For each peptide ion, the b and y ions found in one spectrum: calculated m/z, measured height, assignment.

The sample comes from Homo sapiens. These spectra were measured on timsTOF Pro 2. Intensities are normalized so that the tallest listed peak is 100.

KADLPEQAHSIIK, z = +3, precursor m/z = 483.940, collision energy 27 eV
260.197 22 y2
299.190 100 y5++
373.281 38 y3
428.250 39 b4
460.313 18 y4
463.259 45 y8++
495.754 51 b9++
511.785 51 y9++
525.303 16 b5
539.270 35 b10++
597.372 18 y5
654.346 30 b6
668.409 26 y6
782.404 34 b7
925.510 8 y8
1022.563 8 y9

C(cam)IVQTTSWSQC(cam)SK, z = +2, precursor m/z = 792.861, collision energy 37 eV
274.122 100 b2
373.190 45 b3
394.175 25 y3
501.249 14 b4
522.234 23 y4
602.297 31 b5
609.266 45 y5
703.344 12 b6
790.376 3 b7
795.345 21 y6
882.377 21 y7
976.456 12 b8
983.425 40 y8
1084.473 24 y9
1191.546 5 b10
1212.531 22 y10
1311.600 43 y11
1424.684 6 y12

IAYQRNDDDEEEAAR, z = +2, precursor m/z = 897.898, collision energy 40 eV
446.236 34 y4
632.352 11 b5
704.321 16 y6
819.348 100 y7
861.421 55 b7
934.375 24 y8
976.448 34 b8
1049.402 43 y9
1091.475 47 b9
1478.603 12 b12

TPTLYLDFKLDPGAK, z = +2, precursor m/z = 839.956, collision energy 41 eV
199.108 12 b2
300.155 20 b3
372.224 100 y4
413.239 14 b4
487.251 35 y5
576.303 8 b5
600.335 11 y6
689.387 6 b6
728.430 14 y7
804.414 6 b7
875.499 15 y8
951.482 8 b8
990.525 14 y9
1079.577 13 b9
1103.609 10 y10
1192.661 19 b10
1266.673 21 y11
1307.688 15 b11
1379.757 7 y12
1480.805 3 y13